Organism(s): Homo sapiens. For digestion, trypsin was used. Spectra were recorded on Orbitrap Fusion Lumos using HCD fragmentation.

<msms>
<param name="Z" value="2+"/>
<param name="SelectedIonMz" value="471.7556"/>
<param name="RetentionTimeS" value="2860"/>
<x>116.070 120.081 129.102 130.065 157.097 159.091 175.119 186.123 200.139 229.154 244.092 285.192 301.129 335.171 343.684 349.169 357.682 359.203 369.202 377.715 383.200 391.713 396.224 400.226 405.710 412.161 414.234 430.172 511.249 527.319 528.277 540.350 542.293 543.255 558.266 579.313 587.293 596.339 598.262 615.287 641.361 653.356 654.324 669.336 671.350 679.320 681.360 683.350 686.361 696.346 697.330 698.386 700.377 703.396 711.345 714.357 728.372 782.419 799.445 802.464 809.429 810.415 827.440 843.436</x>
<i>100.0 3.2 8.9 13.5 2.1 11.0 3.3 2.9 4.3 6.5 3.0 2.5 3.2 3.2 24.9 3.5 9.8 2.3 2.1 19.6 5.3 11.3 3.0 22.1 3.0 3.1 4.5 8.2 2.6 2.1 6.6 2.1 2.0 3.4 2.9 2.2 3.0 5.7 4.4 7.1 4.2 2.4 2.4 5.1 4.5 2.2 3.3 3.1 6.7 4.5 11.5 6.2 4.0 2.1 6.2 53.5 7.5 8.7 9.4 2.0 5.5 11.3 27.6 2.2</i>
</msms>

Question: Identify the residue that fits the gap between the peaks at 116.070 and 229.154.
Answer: For a gap of 113.084, the match is leucine or isoleucine (L/I), with residue mass 113.084.

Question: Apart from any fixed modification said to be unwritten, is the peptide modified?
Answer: No, there is none to report.

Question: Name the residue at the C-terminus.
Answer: The residue is proline (P).

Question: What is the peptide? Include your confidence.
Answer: VGKENWLP
Confidence: 0.99

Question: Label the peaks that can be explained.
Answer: 116.070 [y_1] | 129.102 [a_2] | 157.097 [b_2] | 159.091 [W immonium] | 186.123 [internal GK] | 229.154 [y_2] | 244.092 [internal EN] | 285.192 [b_3] | 301.129 [internal NW] | 349.169 [b_6-NH3^2] | 357.682 [b_6^2] | 396.224 [b_4-H2O] | 405.710 [b_7-NH3^2] | 412.161 [internal ENW-H2O] | 414.234 [b_4] | 430.172 [internal ENW] | 511.249 [b_5-NH3] | 528.277 [b_5] | 543.255 [internal ENWL] | 558.266 [internal KENW] | 686.361 [a_6] | 696.346 [b_6-H2O] | 697.330 [b_6-NH3] | 714.357 [b_6] | 799.445 [a_7] | 809.429 [b_7-H2O] | 810.415 [b_7-NH3] | 827.440 [b_7] | 843.436 [y_7]

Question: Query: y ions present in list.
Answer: y1, y2 and y7.

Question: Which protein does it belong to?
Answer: E3 ubiquitin-protein ligase Itchy homolog (ITCH, Q96J02), residues 859 to 866.

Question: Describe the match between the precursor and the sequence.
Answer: The error is -0.4 ppm relative to the theoretical m/z of 471.7558.

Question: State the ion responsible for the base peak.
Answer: Peak m/z 116.070 -> y_1: the last residue (P), charge 1+.